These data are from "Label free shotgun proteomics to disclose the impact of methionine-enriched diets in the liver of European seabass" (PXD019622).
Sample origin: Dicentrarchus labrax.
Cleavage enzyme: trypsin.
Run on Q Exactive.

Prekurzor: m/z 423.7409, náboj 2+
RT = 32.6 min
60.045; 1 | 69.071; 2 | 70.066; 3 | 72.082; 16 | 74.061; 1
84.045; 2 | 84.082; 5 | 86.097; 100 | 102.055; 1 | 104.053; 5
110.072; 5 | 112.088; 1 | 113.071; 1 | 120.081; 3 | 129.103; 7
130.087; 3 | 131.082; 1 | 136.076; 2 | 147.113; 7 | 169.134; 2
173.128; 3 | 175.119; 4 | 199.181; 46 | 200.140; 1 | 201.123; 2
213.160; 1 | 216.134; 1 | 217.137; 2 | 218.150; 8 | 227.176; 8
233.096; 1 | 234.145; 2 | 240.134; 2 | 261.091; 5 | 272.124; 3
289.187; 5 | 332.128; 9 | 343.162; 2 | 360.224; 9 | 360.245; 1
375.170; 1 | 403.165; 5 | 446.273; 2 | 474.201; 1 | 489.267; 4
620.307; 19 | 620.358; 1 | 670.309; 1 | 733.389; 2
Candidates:
#1 LIMEAAAK, almost certain, 99%
PTMs: none; Molecular formula: C37H67N9O11S; Precursor error: -1.0 ppm; Matched intensity: 81%; Bond coverage: 7 of 7; Source protein: Aldehyde dehydrogenase family 3 member A2 (aldh3a2b, A0A8C4D9H3); Residues: 127-134; Precursor neutral mass: 845.467 Da
Fragment ions: 84.045: immonium E-H2O, 84.082: immonium K-NH3, 86.097: immonium L/I, 102.055: immonium E, 104.053: immonium M, 129.103: y1-H2O, 130.087: y1-NH3, 147.113: y1, 199.181: a2, 200.140: y2-H2O, 201.123: y2-NH3, 218.150: y2, 227.176: b2, 233.096: internal ME-CO, 261.091: internal ME, 272.124: internal EAA, 289.187: y3, 332.128: internal MEA, 343.162: internal EAAA, 360.224: y4, 403.165: internal MEAA, 489.267: y5, 620.307: y6, 733.389: y7